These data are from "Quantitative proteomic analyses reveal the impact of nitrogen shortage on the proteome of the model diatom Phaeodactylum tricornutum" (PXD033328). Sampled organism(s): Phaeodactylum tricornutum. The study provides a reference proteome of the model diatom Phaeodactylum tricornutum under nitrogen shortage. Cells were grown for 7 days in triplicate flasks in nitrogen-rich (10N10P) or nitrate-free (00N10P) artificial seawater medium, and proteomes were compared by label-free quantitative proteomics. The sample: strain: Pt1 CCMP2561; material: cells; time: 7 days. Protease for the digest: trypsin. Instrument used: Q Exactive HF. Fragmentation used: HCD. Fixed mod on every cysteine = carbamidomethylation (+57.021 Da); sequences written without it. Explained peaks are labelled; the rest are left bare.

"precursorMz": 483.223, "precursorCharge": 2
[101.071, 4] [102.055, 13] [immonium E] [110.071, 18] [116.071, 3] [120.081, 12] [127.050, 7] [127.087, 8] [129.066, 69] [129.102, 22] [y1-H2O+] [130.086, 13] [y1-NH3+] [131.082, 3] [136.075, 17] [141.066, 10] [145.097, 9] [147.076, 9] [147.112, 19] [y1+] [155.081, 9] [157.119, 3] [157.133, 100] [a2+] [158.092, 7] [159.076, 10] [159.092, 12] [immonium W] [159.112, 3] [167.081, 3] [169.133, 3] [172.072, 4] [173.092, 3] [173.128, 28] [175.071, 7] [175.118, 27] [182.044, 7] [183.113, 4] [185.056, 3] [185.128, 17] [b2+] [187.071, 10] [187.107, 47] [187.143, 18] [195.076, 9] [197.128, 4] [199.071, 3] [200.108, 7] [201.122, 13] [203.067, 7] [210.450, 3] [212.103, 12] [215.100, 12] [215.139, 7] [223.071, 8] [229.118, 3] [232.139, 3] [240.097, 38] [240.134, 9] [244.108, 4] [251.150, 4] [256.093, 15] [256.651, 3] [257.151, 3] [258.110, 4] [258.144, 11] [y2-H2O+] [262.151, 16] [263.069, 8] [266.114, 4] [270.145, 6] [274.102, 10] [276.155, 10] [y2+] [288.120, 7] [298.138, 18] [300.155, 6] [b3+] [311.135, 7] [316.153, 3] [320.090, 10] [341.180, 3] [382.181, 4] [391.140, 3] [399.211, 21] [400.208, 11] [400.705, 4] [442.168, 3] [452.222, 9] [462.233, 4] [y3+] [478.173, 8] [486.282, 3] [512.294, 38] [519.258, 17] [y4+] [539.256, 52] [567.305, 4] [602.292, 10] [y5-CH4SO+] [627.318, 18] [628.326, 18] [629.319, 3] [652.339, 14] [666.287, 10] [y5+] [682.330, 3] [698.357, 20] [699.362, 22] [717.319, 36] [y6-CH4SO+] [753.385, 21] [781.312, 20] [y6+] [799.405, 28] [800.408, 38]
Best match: ALDM[Oxidation]GWEK
Reliability: confident
Modified residues: oxidation on M4; Share of listed intensity explained: 25%; Cleavages seen: 6 of 7; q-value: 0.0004